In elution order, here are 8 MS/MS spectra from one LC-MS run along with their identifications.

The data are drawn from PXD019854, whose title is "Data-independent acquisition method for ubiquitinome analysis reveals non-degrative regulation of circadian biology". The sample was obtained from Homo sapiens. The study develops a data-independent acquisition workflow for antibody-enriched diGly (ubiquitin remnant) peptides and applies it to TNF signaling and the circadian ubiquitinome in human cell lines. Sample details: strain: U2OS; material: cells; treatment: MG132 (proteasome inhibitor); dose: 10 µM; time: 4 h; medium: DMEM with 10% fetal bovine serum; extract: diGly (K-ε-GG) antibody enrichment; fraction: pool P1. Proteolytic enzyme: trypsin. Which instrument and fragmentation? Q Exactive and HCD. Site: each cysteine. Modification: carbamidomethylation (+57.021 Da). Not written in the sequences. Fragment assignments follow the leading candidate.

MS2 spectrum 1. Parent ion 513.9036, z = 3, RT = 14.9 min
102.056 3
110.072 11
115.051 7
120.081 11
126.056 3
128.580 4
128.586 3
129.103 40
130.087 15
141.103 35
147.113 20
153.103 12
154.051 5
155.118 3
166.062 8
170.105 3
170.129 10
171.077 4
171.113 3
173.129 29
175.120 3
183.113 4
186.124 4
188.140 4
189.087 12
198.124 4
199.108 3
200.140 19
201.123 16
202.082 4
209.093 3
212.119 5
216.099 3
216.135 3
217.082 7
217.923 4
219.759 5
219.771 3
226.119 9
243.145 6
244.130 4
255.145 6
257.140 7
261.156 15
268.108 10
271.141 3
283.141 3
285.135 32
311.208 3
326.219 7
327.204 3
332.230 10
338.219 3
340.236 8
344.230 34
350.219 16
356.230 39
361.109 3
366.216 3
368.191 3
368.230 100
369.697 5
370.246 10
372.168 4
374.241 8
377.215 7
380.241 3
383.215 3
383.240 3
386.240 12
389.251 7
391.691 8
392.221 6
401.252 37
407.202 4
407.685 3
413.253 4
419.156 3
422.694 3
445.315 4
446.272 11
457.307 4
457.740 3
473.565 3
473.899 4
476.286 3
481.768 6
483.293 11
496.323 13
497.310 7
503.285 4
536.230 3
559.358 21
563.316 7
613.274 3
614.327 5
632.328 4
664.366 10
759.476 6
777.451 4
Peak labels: 147.11 [y1], 261.16 [y2], 374.24 [y3], 503.29 [y4], 632.33 [y5], 285.14 [b2], 372.17 [b3], 129.10 [y1-H2O], 130.09 [y1-NH3], 243.15 [y2-H2O], 244.13 [y2-NH3], 356.23 [y3-H2O], 257.14 [a2], 102.06 [immonium E], 110.07 [immonium H], 120.08 [immonium F]
Ranked matches: {"FHSM(ox)K(gg)M(ox)EEINK": "fairly confident"}
Mods: oxidation on M4, a diglycine remnant of ubiquitin on K5 and oxidation on M6 | Calculated monoisotopic mass: 1538.6857 Da | Cleavages seen: 7 of 10 | Species: Homo sapiens | Precursor neutral mass: 1538.689 Da

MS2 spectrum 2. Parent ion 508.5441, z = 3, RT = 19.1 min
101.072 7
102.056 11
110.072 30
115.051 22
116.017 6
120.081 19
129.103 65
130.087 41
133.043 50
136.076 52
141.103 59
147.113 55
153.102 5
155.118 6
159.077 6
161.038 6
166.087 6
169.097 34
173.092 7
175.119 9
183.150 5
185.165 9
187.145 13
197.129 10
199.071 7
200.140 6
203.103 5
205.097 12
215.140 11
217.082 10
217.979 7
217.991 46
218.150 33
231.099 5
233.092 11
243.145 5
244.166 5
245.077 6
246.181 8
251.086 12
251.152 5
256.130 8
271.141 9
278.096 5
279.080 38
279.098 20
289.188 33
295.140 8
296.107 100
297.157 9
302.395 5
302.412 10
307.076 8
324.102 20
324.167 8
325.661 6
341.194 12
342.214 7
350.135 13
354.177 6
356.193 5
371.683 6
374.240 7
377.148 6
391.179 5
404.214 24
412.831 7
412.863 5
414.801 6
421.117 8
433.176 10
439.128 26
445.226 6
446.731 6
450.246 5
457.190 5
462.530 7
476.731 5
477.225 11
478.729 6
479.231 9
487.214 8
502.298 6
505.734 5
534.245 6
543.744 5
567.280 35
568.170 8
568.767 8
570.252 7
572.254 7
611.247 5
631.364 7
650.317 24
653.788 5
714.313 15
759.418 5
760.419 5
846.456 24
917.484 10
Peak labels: 147.11 [y1], 218.15 [y2], 289.19 [y3], 404.21 [y4], 567.28 [y5], 714.31 [y6], 478.73 [y7²⁺], 324.10 [b2], 439.13 [b3], 568.17 [b4], 129.10 [y1-H2O], 130.09 [y1-NH3], 200.14 [y2-H2O], 650.32 [y6-CH4SO], 446.73 [y7-CH4SO²⁺], 534.25 [y8-H2O²⁺], 421.12 [b3-H2O], 133.04 [a1], 296.11 [a2], 487.21 [prec-CH4SO³⁺], 350.14 [internal YDA], 102.06 [immonium E], 136.08 [immonium Y]
Ranked matches: {"CYDEK(gg)M(ox)YDAAK": "confident"}
Mods: a diglycine remnant of ubiquitin on K5 and oxidation on M6 | Calculated monoisotopic mass: 1522.6068 Da | Cleavages seen: 9 of 10 | Species: Homo sapiens | Precursor neutral mass: 1522.610 Da

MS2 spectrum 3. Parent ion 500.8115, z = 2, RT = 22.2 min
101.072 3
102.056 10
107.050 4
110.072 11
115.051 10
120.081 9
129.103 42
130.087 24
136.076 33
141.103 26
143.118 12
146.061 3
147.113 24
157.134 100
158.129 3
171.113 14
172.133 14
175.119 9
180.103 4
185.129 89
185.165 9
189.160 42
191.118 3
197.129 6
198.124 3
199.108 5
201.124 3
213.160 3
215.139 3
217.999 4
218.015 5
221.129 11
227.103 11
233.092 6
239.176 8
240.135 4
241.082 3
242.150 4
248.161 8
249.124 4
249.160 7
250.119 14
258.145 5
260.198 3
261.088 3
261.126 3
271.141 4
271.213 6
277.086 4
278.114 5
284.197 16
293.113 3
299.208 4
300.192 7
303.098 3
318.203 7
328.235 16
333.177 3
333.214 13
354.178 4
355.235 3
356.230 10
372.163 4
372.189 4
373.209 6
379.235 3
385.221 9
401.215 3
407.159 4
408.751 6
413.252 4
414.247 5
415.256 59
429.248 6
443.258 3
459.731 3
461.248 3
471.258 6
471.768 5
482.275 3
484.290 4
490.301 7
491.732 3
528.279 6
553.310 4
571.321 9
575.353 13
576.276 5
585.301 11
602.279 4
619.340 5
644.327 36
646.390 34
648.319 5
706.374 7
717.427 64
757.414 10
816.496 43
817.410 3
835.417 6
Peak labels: 147.11 [y1], 333.21 [y3], 575.35 [y4], 646.39 [y5], 717.43 [y6], 816.50 [y7], 408.75 [y7²⁺], 185.13 [b2], 284.20 [b3], 355.24 [b4], 129.10 [y1-H2O], 130.09 [y1-NH3], 157.13 [a2], 242.15 [internal VAA], 385.22 [internal AAK(gg)], 401.22 [internal AK(gg)S], 429.25 [internal K(gg)SV], 484.29 [internal VAAK(gg)]
Ranked matches: {"ALVAAK(gg)SVK": "confident"}
Mods: a diglycine remnant of ubiquitin on K6 | Calculated monoisotopic mass: 999.6077 Da | Cleavages seen: 6 of 8 | Species: Homo sapiens | Precursor neutral mass: 999.608 Da

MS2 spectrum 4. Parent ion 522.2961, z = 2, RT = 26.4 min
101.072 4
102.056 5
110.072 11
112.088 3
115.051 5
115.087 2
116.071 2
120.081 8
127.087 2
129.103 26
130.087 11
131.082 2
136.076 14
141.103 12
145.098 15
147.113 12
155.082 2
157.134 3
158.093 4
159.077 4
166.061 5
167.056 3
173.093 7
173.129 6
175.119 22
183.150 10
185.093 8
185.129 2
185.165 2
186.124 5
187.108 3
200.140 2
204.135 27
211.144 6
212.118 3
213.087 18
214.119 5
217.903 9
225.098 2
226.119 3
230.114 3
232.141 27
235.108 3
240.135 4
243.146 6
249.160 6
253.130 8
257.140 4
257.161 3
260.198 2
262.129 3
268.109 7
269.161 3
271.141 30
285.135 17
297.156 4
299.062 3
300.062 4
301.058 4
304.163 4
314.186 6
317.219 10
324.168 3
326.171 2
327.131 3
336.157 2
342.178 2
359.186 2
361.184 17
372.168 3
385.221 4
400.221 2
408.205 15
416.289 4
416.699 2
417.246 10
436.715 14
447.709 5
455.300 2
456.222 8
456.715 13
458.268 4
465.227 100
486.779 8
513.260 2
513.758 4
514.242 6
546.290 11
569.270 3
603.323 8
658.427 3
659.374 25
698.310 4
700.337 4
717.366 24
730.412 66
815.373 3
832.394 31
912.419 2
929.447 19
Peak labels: 175.12 [y1], 304.16 [y2], 417.25 [y3], 546.29 [y4], 659.37 [y5], 730.41 [y6], 486.78 [y7²⁺], 314.19 [b2], 385.22 [b3], 158.09 [y1-NH3], 400.22 [y3-NH3], 297.16 [b2-NH3], 102.06 [immonium E], 112.09 [immonium R-NH3]
Ranked matches: {"AK(gg)ALELER": "confident"}
Mods: a diglycine remnant of ubiquitin on K2 | Calculated monoisotopic mass: 1042.5771 Da | Cleavages seen: 7 of 7 | Species: Homo sapiens | Precursor neutral mass: 1042.578 Da

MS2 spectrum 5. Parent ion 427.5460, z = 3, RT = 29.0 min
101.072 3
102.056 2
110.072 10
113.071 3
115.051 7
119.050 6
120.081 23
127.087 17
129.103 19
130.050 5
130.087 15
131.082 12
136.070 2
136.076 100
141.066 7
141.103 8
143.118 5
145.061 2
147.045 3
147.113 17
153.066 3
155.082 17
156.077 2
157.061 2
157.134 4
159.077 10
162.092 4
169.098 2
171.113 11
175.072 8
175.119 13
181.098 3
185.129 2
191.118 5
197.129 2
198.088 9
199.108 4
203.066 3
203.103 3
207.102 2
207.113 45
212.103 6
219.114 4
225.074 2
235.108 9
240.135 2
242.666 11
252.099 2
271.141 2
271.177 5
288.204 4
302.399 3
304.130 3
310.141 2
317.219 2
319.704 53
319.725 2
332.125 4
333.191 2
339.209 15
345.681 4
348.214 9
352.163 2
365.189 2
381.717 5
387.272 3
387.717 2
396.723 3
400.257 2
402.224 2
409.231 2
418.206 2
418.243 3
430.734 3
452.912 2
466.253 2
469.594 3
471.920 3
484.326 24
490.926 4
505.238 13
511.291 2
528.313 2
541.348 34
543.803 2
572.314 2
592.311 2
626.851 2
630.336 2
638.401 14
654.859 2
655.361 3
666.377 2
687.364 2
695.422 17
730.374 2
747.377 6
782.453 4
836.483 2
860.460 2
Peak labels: 175.12 [y1], 418.21 [y3], 505.24 [y4], 747.38 [y5], 860.46 [y6], 430.73 [y6²⁺], 466.25 [y7²⁺], 203.07 [b2], 365.19 [y5-H2O²⁺], 332.13 [b3-H2O], 175.07 [a2], 102.06 [immonium E], 120.08 [immonium F]
Ranked matches: {"DSFALK(gg)SNER": "fairly confident"}
Mods: a diglycine remnant of ubiquitin on K6 | Calculated monoisotopic mass: 1279.6157 Da | Cleavages seen: 7 of 9 | Species: Homo sapiens | Precursor neutral mass: 1279.616 Da

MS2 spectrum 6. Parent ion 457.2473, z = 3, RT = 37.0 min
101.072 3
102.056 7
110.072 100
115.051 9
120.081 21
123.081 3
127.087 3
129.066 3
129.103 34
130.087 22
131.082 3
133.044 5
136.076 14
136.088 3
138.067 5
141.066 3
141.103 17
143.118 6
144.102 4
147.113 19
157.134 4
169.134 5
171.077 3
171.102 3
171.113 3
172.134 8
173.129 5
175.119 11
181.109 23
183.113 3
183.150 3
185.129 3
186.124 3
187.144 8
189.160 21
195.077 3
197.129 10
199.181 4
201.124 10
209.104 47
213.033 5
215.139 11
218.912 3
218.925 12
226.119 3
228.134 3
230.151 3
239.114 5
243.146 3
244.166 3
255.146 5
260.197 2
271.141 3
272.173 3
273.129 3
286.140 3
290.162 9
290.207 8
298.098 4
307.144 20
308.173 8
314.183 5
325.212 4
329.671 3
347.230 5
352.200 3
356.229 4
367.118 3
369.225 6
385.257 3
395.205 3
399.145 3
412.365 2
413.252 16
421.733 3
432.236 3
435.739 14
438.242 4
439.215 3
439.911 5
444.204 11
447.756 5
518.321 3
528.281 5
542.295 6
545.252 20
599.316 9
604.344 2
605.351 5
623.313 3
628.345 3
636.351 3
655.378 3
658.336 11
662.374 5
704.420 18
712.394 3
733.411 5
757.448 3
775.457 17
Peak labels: 147.11 [y1], 307.14 [y2], 444.20 [y3], 545.25 [y4], 273.13 [y4²⁺], 658.34 [y5], 329.67 [y5²⁺], 421.73 [y7²⁺], 314.18 [b2], 413.25 [b3], 528.28 [b4], 599.32 [b5], 712.39 [b6], 129.10 [y1-H2O], 130.09 [y1-NH3], 385.26 [a3], 286.14 [internal AVD], 352.20 [internal LTH], 399.15 [internal THC], 110.07 [immonium H], 133.04 [immonium C(cam)]
Ranked matches: {"K(gg)AVDALLTHCK": "confident"}
Mods: a diglycine remnant of ubiquitin on K1 | Calculated monoisotopic mass: 1368.7184 Da | Cleavages seen: 9 of 10 | Species: Homo sapiens | Precursor neutral mass: 1368.720 Da

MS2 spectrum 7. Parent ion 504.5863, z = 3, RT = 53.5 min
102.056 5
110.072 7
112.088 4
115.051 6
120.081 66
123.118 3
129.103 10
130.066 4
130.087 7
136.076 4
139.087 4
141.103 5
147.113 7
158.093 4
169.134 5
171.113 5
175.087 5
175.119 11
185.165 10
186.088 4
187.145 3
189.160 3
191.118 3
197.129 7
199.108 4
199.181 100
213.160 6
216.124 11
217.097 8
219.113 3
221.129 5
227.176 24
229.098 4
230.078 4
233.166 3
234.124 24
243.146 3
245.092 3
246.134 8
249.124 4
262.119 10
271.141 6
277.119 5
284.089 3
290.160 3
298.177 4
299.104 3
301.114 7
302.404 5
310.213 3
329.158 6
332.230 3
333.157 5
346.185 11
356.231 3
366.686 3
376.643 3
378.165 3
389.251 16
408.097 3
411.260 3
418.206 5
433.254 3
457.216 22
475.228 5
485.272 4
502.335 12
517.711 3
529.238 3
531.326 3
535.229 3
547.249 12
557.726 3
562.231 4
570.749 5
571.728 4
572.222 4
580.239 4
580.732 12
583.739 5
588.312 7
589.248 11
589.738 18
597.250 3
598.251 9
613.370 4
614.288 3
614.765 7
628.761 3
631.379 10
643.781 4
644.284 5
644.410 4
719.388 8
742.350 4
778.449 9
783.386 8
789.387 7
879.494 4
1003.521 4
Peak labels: 147.11 [y1], 389.25 [y2], 502.34 [y3], 631.38 [y4], 778.45 [y5], 879.49 [y6], 262.12 [b2], 333.16 [b3], 562.23 [b5], 129.10 [y1-H2O], 130.09 [y1-NH3], 613.37 [y4-H2O], 245.09 [b2-NH3], 234.12 [a2], 301.11 [internal AND], 378.17 [internal TFE], 485.27 [internal EIK(gg)], 102.06 [immonium E], 120.08 [immonium F]
Ranked matches: {"NFANDATFEIK(gg)K": "confident"}
Mods: a diglycine remnant of ubiquitin on K11 | Calculated monoisotopic mass: 1510.7416 Da | Cleavages seen: 9 of 11 | Species: Homo sapiens | Precursor neutral mass: 1510.737 Da

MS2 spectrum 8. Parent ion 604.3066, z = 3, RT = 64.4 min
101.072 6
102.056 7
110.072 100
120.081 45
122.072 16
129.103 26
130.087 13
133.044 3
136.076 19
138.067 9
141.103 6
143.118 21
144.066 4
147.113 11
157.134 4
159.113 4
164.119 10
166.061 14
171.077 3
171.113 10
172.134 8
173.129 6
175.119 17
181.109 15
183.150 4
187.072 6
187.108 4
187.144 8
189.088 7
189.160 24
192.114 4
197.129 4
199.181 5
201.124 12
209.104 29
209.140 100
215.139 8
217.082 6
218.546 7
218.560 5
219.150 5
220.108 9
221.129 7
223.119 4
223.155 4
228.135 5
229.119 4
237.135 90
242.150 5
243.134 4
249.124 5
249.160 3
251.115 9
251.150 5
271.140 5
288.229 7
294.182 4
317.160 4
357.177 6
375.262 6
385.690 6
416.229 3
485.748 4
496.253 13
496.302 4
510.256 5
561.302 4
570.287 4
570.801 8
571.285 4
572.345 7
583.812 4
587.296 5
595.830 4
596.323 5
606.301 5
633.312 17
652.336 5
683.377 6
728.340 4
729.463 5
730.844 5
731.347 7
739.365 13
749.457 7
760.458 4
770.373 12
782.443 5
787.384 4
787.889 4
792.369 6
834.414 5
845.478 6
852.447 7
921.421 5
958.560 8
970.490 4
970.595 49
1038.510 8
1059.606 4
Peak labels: 175.12 [y1], 496.25 [y4], 633.31 [y5], 317.16 [y5²⁺], 770.37 [y6], 385.69 [y6²⁺], 970.49 [y8], 485.75 [y8²⁺], 570.80 [y10²⁺], 209.10 [b2], 728.34 [b7], 220.11 [b4-H2O²⁺], 181.11 [a2], 110.07 [immonium H], 120.08 [immonium F]
Ranked matches: {"HATFVDGLSIHHSFSR": "confident"}
Mods: none | Calculated monoisotopic mass: 1809.8911 Da | Cleavages seen: 8 of 15 | Species: Homo sapiens | Precursor neutral mass: 1809.898 Da
Probable co-eluting peptide: GLGEISAASEFK (2+, m/z 604.81): 147.11 [y1], 171.11 [b2], 228.14 [b3], 294.18 [y2], 357.18 [b4], 510.26 [y4], 652.34 [y6], 739.37 [y7], 852.45 [y8], 1038.51 [y10]